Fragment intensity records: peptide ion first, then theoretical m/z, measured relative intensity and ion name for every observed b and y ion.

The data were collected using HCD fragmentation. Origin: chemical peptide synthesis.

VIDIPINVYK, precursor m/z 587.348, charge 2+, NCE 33
147.113	7	y1
213.160	30	b2
310.176	8	y2
328.187	63	b3
367.216	4	y6 2+
409.245	4	y3
523.287	16	y4
636.372	3	y5
733.424	100	y6
846.508	17	y7
961.535	60	y8

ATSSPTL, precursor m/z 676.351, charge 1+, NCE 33
173.092	11	b2
233.150	14	y2
330.202	100	y3
347.156	4	b4
417.234	12	y4
504.266	2	y5

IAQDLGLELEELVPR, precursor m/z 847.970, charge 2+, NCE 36
175.119	16	y1
185.128	9	b2
272.172	43	y2
371.240	13	y3
428.214	13	b4
484.324	12	y4
598.320	6	b6
613.367	16	y5
742.409	16	y6
855.493	37	y7
984.536	34	y8
1097.620	22	y9
1154.642	100	y10
1267.726	32	y11
1382.753	25	y12
1581.848	6	y14

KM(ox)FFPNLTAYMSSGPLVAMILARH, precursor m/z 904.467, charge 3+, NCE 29
156.077	100	y1
212.107	11	b3 2+
276.138	5	b2
312.178	11	y2
383.215	21	y3
455.768	11	y8 2+
496.299	26	y4
533.773	16	b9 2+
560.837	47	y10 2+
570.274	26	b4
589.347	21	y11 2+
609.383	26	y5
615.305	11	b10 2+
632.863	11	y12 2+
676.379	11	y13 2+
680.825	11	b11 2+
740.424	37	y6
741.900	11	y14 2+
781.370	11	b6
811.461	84	y7
894.454	11	b7
901.436	11	b16 2+
910.529	42	y8
1066.539	37	b9
1071.564	26	y20 2+
1120.666	42	y10
1177.687	26	y11
1229.602	11	b10
1264.719	16	y12
1351.751	16	y13

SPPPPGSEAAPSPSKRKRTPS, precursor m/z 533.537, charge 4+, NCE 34
185.092	9	b2
282.145	2	b3
379.198	1	b4
414.242	15	y11 3+
437.921	2	y12 3+
515.267	1	b16 3+
528.817	8	y9 2+
533.272	5	b6
533.625	1	y15 3+
572.333	6	y10 2+
584.983	5	y17 3+
617.334	23	y18 3+
620.304	2	b7
620.860	100	y11 2+
643.682	2	b19 3+
649.685	27	y19 3+
656.378	16	y12 2+
691.897	15	y13 2+
749.346	9	b8
756.418	2	y14 2+
820.384	6	b9
828.445	1	y16 2+
876.971	5	y17 2+

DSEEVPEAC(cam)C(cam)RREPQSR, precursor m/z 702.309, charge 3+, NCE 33
175.119	14	y1
203.066	18	b2
332.109	27	b3
461.151	50	b4
487.262	23	y4
616.305	5	y5
660.306	18	y10 2+
773.354	100	y12 2+
809.833	9	b13 2+
822.888	18	y13 2+
887.410	14	y14 2+
951.931	9	y15 2+

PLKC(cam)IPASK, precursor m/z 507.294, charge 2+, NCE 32
147.113	91	y1
211.144	25	b2
234.145	43	y2
339.239	9	b3
402.235	100	y4
458.768	15	y8 2+
499.270	13	b4
515.319	15	y5
612.354	8	b5
675.349	45	y6
780.444	13	b7
803.444	74	y7
867.476	11	b8
916.528	23	y8

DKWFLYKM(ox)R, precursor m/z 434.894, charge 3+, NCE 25
175.119	3	y1
225.628	3	y3 2+
244.129	10	b2
307.160	11	y4 2+
322.154	9	y2
363.702	7	y5 2+
430.208	4	b3
437.236	22	y6 2+
450.249	21	y3
530.276	100	y7 2+
577.277	17	b4
594.323	5	y8 2+
613.313	20	y4
690.361	9	b5
726.397	11	y5
853.424	2	b6
873.465	4	y6

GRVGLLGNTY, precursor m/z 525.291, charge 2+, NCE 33
182.081	58	y1
214.130	9	b2
283.129	42	y2
298.698	2	b6 2+
327.208	2	b7 2+
370.220	7	b4
384.230	2	b8 2+
434.754	19	b9 2+
483.304	50	b5
596.388	86	b6
653.409	62	b7
767.452	100	b8
868.500	27	b9

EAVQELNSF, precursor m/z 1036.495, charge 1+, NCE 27
201.087	16	b2
253.118	6	y2
300.155	17	b3
367.161	10	y3
428.214	41	b4
480.245	7	y4
557.257	100	b5
609.288	10	y5
670.341	51	b6
737.346	16	y6
784.384	16	b7
836.415	7	y7
871.416	19	b8

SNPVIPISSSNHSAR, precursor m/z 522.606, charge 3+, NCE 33
175.119	2	y1
202.082	21	b2
299.135	4	b3
333.188	3	y3
379.681	1	y7 2+
398.203	4	b4
423.197	10	y8 2+
470.247	3	y4
479.739	7	y9 2+
528.265	100	y10 2+
584.290	3	y5
584.807	29	y11 2+
634.341	2	y12 2+
660.831	1	b13 2+
671.322	3	y6
682.868	4	y13 2+
758.354	6	y7
845.386	31	y8
958.470	7	y9
1055.523	30	y10
1168.607	2	y11

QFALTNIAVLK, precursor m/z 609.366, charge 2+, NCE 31
147.113	39	y1
260.197	39	y2
276.134	23	b2
347.171	23	b3
359.265	17	y3
379.742	2	y7 2+
430.302	21	y4
436.284	5	y8 2+
543.386	9	y5
657.429	32	y6
675.346	2	b6
758.477	100	y7
788.430	2	b7
871.561	38	y8
942.598	69	y9
1089.667	7	y10

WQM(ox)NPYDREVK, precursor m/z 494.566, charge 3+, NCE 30
147.113	74	y1
246.181	91	y2
266.166	14	y4 2+
315.145	31	b2
453.738	100	y7 2+
510.759	34	y8 2+
531.325	43	y4
576.224	11	b4
584.277	91	y9 2+
618.759	6	b9 2+
646.352	57	y5
648.306	94	y10 2+
809.415	26	y6
906.468	86	y7
1020.511	23	y8